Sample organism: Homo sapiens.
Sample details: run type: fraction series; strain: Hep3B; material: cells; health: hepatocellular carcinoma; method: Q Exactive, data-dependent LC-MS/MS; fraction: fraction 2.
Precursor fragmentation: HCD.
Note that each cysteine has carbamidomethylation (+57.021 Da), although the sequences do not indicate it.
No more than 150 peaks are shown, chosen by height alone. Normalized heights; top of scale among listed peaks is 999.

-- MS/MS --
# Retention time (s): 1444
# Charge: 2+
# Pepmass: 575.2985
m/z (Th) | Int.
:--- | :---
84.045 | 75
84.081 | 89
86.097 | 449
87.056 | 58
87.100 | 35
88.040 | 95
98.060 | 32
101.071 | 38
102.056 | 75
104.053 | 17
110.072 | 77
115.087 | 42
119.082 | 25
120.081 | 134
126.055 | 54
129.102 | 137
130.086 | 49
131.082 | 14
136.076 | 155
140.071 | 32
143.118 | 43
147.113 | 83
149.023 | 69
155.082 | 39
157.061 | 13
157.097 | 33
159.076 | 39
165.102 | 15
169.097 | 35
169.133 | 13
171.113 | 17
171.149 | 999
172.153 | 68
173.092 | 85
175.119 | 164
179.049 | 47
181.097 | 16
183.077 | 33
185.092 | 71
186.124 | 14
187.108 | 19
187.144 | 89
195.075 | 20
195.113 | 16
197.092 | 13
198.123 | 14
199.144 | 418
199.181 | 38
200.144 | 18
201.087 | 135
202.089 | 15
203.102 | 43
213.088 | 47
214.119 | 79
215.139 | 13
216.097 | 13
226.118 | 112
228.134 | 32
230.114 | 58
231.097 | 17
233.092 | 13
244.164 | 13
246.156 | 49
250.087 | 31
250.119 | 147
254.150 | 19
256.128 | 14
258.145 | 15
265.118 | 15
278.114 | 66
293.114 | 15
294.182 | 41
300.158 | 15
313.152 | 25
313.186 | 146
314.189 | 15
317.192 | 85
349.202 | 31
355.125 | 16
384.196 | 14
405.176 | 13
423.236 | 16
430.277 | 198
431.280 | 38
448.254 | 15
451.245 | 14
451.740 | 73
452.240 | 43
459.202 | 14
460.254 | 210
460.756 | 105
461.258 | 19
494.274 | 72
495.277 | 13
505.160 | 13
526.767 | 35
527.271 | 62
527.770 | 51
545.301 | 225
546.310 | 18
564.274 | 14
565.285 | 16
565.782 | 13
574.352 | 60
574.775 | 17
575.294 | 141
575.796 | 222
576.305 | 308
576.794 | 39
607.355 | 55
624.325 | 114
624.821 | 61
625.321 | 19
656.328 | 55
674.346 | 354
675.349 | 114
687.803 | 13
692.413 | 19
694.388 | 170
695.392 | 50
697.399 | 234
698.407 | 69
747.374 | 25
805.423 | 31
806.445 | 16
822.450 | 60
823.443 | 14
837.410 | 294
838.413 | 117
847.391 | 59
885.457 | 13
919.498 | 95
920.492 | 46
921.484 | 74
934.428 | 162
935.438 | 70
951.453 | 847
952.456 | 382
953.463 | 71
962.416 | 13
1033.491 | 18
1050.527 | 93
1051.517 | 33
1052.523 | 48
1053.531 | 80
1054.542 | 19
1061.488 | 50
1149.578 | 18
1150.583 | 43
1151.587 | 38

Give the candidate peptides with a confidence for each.
VVNYEDLAAR
Reliability: confident

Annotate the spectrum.
84.045 immonium E-H2O, 86.097 immonium L/I, 87.056 immonium N, 87.100 immonium L/I 13C, 88.040 immonium D, 102.056 immonium E, 136.076 immonium Y, 171.149 a2, 172.153 a2 13C, 175.119 y1, 186.124 internal VN-CO, 199.144 b2, 214.119 internal VN, 246.156 y2, 250.119 internal NY-CO, 265.118 internal YE-CO, 278.114 internal NY, 293.114 internal YE, 300.158 internal DLA, 313.186 b3, 314.189 b3 13C, 317.192 y3, 430.277 y4, 431.280 y4 13C, 545.301 y5, 674.346 y6, 675.349 y6 13C, 837.410 y7, 838.413 y7 13C, 934.428 y8-NH3, 935.438 y8-NH3 13C, 951.453 y8, 952.456 y8 13C, 953.463 y8 13C2, 1033.491 y9-NH3, 1050.527 y9
Looks chimeric with: ETPQSLAFTR (2+), giving 231.097 b2, 423.236 y3, 494.274 y4, 607.355 y5, 656.328 b6, 694.388 y6, 822.450 y7, 919.498 y8